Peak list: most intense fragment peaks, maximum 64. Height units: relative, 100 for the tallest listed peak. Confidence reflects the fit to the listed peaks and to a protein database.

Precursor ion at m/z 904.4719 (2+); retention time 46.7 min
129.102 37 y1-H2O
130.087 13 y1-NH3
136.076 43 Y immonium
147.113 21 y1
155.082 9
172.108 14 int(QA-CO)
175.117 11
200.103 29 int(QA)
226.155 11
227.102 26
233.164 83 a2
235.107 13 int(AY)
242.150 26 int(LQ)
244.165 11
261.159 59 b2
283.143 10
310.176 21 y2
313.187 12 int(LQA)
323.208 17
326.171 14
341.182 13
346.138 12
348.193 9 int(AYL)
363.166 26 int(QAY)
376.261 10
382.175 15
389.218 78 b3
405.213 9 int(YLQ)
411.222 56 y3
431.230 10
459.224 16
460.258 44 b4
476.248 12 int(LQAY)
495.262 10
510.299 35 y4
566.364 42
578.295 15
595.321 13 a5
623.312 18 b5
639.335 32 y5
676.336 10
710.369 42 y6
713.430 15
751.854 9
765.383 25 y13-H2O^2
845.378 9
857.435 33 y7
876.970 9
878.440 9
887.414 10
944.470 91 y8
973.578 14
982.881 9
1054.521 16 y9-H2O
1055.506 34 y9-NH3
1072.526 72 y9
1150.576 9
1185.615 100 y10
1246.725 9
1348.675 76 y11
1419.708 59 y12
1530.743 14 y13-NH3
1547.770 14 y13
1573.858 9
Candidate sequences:
* FLQAYLQSFAEVTYK [0.99]
Modified residues: none
Calculated mass: 1806.9192 Da
Mass error: +5.5 ppm
Intensity explained: 77%
Bonds covered: 13 of 14
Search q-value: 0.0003
Precursor neutral mass: 1806.929 Da

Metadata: The digestion used trypsin. Mass spectrometer: Orbitrap Fusion. Fragmentation method: HCD.